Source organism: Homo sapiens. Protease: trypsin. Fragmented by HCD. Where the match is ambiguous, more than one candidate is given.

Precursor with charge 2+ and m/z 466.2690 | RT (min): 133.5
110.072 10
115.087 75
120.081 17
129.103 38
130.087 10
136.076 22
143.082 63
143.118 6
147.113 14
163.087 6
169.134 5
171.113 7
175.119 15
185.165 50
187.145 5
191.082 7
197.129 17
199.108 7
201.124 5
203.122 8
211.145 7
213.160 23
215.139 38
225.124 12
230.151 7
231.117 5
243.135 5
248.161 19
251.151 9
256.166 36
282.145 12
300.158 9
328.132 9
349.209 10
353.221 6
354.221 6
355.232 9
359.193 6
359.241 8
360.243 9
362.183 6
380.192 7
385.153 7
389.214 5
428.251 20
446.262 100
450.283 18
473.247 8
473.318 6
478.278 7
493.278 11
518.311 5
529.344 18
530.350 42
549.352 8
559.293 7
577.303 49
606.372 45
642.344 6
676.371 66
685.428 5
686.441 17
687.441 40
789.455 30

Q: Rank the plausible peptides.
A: [+43.0058]-VIVMPTTK
Probability correct: 99%

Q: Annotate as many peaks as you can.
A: a1 at 115.09; y1-H2O at 129.10; y1-NH3 at 130.09; b1 at 143.08; y1 at 147.11; internal-PT-CO at 171.11; internal-IV-CO at 185.17; internal-PT at 199.11; internal-VM-CO at 203.12; internal-IV at 213.16; y2-H2O at 230.15; internal-VM at 231.12; y2 at 248.16; b2 at 256.17; internal-PTT-H2O at 282.15; internal-PTT at 300.16; y3 at 349.21; b3 at 355.23; y4-H2O at 428.25; y4 at 446.26; y5-H2O at 559.29; y5 at 577.30; y6 at 676.37; y7 at 789.46